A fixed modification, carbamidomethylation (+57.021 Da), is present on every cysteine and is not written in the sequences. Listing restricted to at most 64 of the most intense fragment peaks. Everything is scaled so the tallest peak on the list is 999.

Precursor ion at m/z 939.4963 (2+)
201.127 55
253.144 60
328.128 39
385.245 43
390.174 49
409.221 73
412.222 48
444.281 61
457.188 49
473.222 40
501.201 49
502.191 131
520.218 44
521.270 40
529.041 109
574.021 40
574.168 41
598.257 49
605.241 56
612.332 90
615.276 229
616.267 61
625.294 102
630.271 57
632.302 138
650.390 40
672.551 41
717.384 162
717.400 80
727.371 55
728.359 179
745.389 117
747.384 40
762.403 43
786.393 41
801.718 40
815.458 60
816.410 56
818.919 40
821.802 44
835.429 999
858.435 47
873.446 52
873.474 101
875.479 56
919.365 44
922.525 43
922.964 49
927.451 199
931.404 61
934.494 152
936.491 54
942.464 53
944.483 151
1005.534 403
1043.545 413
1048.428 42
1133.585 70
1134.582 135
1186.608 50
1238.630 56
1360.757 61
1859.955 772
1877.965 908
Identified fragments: [(409.221, "y3"), (625.294, "y5"), (835.429, "y7"), (934.494, "y8"), (1005.534, "y9"), (1133.585, "y10"), (875.479, "y16++"), (390.174, "b4"), (632.302, "b6"), (745.389, "b7"), (873.446, "b8"), (944.483, "b9"), (1043.545, "b10"), (501.201, "b5-H2O"), (502.191, "b5-NH3"), (615.276, "b6-NH3"), (727.371, "b7-H2O"), (728.359, "b7-NH3"), (927.451, "b9-NH3"), (1877.965, "precursor")]
Likeliest peptide: QGFGELLQAVPLTDSFR - 90%
PTMs: none
Elemental formula: C85H132N22O26
Calculated mass: 1876.9683 Da
Share of listed intensity explained: 58%
Bonds covered: 9 of 16
Organism: Bos taurus
Neutral mass: 1876.978 Da

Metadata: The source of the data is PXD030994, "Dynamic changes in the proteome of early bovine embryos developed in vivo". Sample from Bos taurus. Peptides were produced with trypsin as the protease. Spectra from timsTOF Pro.